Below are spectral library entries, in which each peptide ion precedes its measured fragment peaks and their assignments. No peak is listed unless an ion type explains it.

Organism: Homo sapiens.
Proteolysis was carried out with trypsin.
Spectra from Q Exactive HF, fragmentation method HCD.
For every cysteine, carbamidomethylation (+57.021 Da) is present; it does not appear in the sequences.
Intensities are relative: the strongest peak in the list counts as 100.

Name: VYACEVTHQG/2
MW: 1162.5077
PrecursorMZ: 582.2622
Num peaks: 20
84.0444 6 immonium E-H2O
101.0708 6 immonium Q
110.0714 19 immonium H
133.0429 7 immonium C(cam)
136.0758 100 immonium Y
187.0712 7 y2-NH3
232.0758 8 internal AC
235.1442 89 a2
239.1135 13 internal TH
263.1391 33 b2
266.1244 7 internal HQ
341.1567 29 y3
361.1166 6 internal ACE
442.2029 18 y4
541.2740 8 y5
670.3103 15 y6
830.3488 16 y7
884.3551 7 y8-NH3
901.3835 32 y8
1064.4364 6 y9
Probability: 99%